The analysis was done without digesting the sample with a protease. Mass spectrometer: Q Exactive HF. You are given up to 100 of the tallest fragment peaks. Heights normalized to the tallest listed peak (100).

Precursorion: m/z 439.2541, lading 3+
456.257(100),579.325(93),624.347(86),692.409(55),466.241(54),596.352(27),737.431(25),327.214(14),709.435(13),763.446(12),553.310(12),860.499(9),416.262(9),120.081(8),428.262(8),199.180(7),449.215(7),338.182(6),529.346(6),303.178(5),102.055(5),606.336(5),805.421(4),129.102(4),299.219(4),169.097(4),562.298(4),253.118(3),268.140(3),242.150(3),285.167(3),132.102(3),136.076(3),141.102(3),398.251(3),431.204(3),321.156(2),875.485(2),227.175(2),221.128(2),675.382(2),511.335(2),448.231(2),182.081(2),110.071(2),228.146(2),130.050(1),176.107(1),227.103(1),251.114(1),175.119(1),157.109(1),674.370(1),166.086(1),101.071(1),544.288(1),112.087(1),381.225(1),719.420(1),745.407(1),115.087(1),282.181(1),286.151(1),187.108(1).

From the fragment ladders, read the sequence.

Neutral precursor mass: 1314.740 Da, from m/z 439.2541 at charge 3+.

For the y series, read from the C-terminus and start from water plus a proton (19.018):
y1 182.081: +163.063 = Y
y2 338.182: +156.101 = R
y3 466.241: +128.059 = Q
y4 579.325: +113.084 = L/I
y5 692.409: +113.084 = L/I
y6 763.446: +71.037 = A
y7 860.499: +97.053 = P
Whole peptide (MH+) minus the last y ion: 455.25 = a gap, not read here

In the b series, reading runs from the N-terminus and begins at a proton (1.007):
b2 228.146: +227.139 = a gap that fits A + R, or L/I + N, or Q + V (order open)
b3 327.214: +99.068 = V
b4 456.257: +129.043 = E
b5 553.310: +97.053 = P
b6 624.347: +71.037 = A
b7 737.431: +113.084 = L/I

Result: <gap 227.139>VEPALLQRY, incomplete where a mass is shown. L is written for L/I.

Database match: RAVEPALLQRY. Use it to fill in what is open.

227.139: RA, 227.138 by calculation
Peptide mass: 1314.741 Da (calculated).

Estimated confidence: 99%
Peak labels: {"b4": 456.26, "y4": 579.33, "b6": 624.35, "y5": 692.41, "y3": 466.24, "a6": 596.35, "b7": 737.43, "b3": 327.21, "a7": 709.44, "y6": 763.45, "b5": 553.31, "y7": 860.50, "a4": 428.26, "internal-LL-CO": 199.18, "y3-NH3": 449.22, "y2": 338.18, "immonium E": 102.06, "b6-H2O": 606.34, "a3": 299.22, "internal-PA": 169.10, "y4-NH3": 562.30, "internal-LQ": 242.15, "internal-QR": 285.17, "immonium Y": 136.08, "internal-PA-CO": 141.10, "internal-LQR": 398.25, "y2-NH3": 321.16, "internal-LL": 227.18, "y5-NH3": 675.38, "internal-LLQR": 511.34, "y3-H2O": 448.23, "y1": 182.08, "b2": 228.15, "internal-EP": 227.10, "immonium Q": 101.07, "immonium R-NH3": 112.09, "b7-H2O": 719.42, "internal-PAL": 282.18}